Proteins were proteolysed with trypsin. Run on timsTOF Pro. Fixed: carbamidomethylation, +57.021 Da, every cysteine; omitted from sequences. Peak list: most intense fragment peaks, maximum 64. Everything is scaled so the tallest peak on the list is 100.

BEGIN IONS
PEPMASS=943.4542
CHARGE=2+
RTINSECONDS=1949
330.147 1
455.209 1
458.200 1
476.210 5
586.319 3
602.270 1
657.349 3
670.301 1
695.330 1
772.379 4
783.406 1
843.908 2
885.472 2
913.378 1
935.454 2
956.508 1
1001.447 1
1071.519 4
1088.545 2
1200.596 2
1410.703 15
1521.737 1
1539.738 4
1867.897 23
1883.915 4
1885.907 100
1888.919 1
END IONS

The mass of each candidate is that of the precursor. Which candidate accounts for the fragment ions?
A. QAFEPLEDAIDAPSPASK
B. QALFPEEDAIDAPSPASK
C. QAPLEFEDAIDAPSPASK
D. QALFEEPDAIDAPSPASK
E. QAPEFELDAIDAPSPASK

Candidate A.

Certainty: 99%
Fragment matches: b3-NH3 = 330.147, internal-PLED = 455.209, b4-H2O = 458.200, b4 = 476.210, y6 = 586.319, y7 = 657.349, y8 = 772.379, y16++ = 843.908, y9 = 885.472, b8-NH3 = 913.378, y10 = 956.508, b9 = 1001.447, y11 = 1071.519, y12 = 1200.596, y14 = 1410.703, y15-H2O = 1521.737, y15 = 1539.738, precursor = 1885.907